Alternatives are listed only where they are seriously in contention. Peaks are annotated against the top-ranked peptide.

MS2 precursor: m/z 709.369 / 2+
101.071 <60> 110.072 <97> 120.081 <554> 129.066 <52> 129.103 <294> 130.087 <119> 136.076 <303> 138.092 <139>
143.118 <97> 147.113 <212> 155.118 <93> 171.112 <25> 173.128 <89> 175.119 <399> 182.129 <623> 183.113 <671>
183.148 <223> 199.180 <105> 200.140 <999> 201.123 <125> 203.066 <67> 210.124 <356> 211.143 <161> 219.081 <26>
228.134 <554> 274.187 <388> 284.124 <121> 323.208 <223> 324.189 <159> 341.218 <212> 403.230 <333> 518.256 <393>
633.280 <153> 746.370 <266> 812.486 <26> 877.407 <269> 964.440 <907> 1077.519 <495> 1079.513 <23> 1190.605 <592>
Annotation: 175.119 (y1 +R), 274.187 (y2 +V), 403.230 (y3 +E), 518.256 (y4 +D), 633.280 (y5 +D), 746.370 (y6 +L), 877.407 (y7 +M), 964.440 (y8 +S), 1077.519 (y9 +L), 1190.605 (y10 +L), 228.134 (b2 +QV), 341.218 (b3 +L), 210.124 (b2-18), 323.208 (b3-18), 324.189 (b3-17), 101.071 (a1), 200.140 (a2), 173.128 (LS-28 internal), 183.113 (LS-18 internal), 201.123 (LS internal), 219.081 (SM internal)
Best candidate: QVLLSMLDDEVR (confidence 0.99)
Molecular formula: C60H104N16O21S
Monoisotopic mass: 1416.7283 Da
Matched intensity: 70%
Bonds covered: 10 of 11
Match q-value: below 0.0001
Precursor neutral mass: 1416.723 Da
Order not fixed by the main ion series: Q1-V2

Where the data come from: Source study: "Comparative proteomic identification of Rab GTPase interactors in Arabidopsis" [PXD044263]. The sample derives from Arabidopsis thaliana. Conditions of this sample: strain: Col-0; material: roots; treatment: naphthyl acetic acid; dose: 5 µM; time: 3 days after treatment (17 days growth); medium: 0.3x Murashige and Skoog, 1% sucrose, liquid; extract: anti-GFP co-immunoprecipitation of crosslinked microsomes. The digestion used trypsin. Measured on Q Exactive.